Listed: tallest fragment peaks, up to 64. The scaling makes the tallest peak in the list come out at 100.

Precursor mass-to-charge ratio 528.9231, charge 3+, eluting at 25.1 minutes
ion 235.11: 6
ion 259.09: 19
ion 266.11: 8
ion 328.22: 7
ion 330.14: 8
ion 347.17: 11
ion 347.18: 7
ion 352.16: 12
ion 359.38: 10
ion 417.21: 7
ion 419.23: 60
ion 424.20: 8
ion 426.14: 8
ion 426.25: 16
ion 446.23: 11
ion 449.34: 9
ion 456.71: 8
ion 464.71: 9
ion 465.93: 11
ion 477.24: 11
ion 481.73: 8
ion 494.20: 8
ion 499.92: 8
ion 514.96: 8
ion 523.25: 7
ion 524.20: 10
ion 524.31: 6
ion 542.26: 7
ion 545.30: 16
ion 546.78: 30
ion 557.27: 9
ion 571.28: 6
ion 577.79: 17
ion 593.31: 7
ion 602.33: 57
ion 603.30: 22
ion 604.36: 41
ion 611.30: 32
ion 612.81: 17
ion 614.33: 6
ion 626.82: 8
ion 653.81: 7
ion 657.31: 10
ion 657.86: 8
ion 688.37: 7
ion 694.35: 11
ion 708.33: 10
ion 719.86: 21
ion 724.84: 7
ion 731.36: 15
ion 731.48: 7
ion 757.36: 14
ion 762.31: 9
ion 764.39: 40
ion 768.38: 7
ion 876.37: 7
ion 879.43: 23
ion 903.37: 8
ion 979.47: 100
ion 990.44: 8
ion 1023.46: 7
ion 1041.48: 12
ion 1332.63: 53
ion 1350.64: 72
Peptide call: AYEEITNC(cam)K(cam)PFR
Estimated confidence: 0.90
Alternative assignments: none
PTMs: carbamidomethylation on C8 and carbamidomethylation on K9
Calculated mass: 1583.7402 Da
Error: +4.6 ppm
Backbone bonds with an ion: 8 of 11
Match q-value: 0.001
Protein's organism: Caulobacter vibrioides
Precursor neutral mass: 1583.747 Da
Fragment matches: b2 at 235.11; int EE at 259.09; y3 at 419.23; y7-NH3++ at 481.73; precursor-NH3+++ at 523.25; y8++ at 546.78; y4 at 604.36; y9++ at 611.30; y11++ at 757.36; y5 at 764.39; y7 at 979.47; y10-H2O at 1332.63; y10 at 1350.64

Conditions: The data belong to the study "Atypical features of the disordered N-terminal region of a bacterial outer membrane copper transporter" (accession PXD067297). Sample from Caulobacter vibrioides NA1000. Conditions of this sample: strain: NA1000; medium: PYE. Protease for the digest: trypsin. Which instrument? timsTOF Pro.